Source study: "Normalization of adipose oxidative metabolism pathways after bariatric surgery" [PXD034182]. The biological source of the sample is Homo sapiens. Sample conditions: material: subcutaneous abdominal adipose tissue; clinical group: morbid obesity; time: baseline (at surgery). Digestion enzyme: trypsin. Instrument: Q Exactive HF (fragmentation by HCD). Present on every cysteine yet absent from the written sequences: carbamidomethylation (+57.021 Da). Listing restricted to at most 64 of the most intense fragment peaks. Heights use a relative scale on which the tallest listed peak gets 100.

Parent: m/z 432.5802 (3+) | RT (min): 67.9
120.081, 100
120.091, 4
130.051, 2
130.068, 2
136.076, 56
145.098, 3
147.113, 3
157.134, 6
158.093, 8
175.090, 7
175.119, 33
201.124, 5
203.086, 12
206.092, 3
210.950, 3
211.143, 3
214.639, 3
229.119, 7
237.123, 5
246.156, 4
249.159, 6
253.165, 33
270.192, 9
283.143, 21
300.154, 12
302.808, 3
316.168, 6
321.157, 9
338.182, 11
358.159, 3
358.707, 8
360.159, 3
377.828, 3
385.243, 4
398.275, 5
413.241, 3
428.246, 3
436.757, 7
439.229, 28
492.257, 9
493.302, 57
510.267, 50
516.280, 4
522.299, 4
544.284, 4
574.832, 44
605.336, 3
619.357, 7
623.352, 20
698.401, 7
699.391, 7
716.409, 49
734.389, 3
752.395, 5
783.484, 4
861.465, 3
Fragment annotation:
m/z 175.12: y1 +R
m/z 522.30: y4 +SFL
m/z 619.36: y5 +P
m/z 716.41: y6 +P
m/z 358.71: y6 2+
m/z 436.76: y7 2+ +R
m/z 493.30: y8 2+ +L
m/z 574.83: y9 2+ +Y
m/z 861.47: b7
m/z 158.09: y1-NH3
m/z 270.19: y2-H2O
m/z 698.40: y6-H2O
m/z 699.39: y6-NH3
m/z 428.25: y7-NH3 2+
m/z 283.14: a2
m/z 120.08: imm F
m/z 136.08: imm Y
Peptide candidates: {"FYLRPPSFLR": "secure, 99%"}
PTMs: none | Precursor mass error: +0.1 ppm | Intensity explained: 58% | From protein: Alpha-crystallin B chain (CRYAB, P02511) | Species: Homo sapiens